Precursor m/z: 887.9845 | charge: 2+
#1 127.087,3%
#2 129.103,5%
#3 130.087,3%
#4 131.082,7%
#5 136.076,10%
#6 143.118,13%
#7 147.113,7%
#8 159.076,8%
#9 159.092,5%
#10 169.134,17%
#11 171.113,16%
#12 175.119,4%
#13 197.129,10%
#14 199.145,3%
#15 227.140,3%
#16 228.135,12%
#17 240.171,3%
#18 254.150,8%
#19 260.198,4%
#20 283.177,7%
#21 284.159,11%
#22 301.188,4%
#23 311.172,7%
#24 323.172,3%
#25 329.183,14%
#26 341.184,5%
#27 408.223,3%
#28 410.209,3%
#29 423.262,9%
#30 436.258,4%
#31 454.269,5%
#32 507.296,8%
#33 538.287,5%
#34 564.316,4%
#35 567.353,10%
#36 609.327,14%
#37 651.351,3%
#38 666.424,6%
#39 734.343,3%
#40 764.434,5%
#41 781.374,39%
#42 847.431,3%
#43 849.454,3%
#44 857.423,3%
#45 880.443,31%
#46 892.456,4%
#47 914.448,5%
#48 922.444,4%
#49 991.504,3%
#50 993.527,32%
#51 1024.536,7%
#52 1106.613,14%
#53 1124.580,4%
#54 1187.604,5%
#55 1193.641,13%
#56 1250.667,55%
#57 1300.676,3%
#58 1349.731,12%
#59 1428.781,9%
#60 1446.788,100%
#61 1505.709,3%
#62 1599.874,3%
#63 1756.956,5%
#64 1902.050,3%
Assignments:
129.103  y1-H2O
130.087  y1-NH3
131.082  internal GT-CO
136.076  imm. Y
143.118  a2
147.113  y1
159.076  internal GT
169.134  internal PV-CO
171.113  b2
197.129  internal PV
228.135  b3
254.150  internal PVG
260.198  y2
301.188  a4
311.172  b4-H2O
329.183  b4
341.184  internal PVGS
408.223  b5-H2O
423.262  y3
454.269  internal PVGSL
507.296  b6-H2O
538.287  y4
564.316  b7-H2O
567.353  internal PVGSLL
609.327  y5
651.351  b8-H2O
764.434  b9-H2O
781.374  y7
880.443  y8
993.527  y9
1106.613  y10
1193.641  y11
1250.667  y12
1349.731  y13
1428.781  y14-H2O
1446.788  y14
Plausible peptides:
- GLGTPVGSLLVGDADYIK, probability 0.99
Mods: none; Backbone bonds with an ion: 15 of 17; Protein match: Low specificity L-threonine aldolase (ltaE, A0AAW6NNY7); Residues: 198-215; Taxon: Enterobacter cloacae; Residues whose order the peaks leave open: G1-L2, G12-D13

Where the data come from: In terms of species, the sample is from Enterobacter cloacae. Experimental condition: strain: ATCC 23355; material: cell lysate; extract: streptavidin enrichment of click-labelled proteins. Protease used: trypsin. The mass spectrometer used for acquisition was Q Exactive Plus. Fragment peaks have been charge-reduced to 1+ wherever their charge could be determined.